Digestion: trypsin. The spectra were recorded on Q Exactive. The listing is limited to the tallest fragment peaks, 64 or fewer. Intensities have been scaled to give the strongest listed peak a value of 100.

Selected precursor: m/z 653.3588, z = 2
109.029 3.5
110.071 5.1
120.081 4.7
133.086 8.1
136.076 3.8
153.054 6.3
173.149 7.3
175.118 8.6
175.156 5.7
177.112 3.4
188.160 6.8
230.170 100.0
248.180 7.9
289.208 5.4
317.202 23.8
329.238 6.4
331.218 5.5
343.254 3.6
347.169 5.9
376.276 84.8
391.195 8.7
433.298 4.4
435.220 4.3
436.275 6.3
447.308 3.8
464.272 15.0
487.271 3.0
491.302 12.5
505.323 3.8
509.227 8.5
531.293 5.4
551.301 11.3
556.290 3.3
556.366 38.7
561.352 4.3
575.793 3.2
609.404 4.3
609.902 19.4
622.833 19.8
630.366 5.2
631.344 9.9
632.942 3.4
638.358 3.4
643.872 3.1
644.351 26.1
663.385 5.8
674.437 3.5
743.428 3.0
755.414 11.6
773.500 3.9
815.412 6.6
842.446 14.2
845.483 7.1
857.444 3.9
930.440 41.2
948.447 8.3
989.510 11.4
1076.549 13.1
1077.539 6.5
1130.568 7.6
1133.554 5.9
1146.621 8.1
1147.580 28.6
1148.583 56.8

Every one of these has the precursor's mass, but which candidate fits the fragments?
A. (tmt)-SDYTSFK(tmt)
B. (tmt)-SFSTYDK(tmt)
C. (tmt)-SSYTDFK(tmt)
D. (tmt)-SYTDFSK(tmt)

B. How many b and y ions match? 4 for A, 10 for B, 4 for C and 4 for D.

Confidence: probable, 95%
Fragment ions:
376.276	y(1)
491.302	y(2)
755.414	y(4)
842.446	y(5)
989.510	y(6)
317.202	b(1)
464.272	b(2)
551.301	b(3)
815.412	b(5)
930.440	b(6)
289.208	a(1)
436.275	a(2)
644.351	precursor-H2O 2+
120.081	F immonium
136.076	Y immonium
230.170	tag ion
Probably mixed in: (tmt)-TAEVLANK(tmt) (2+, m/z 652.41): b(3) 531.293, y(3) 561.352, b(4) 630.366, y(4) 674.437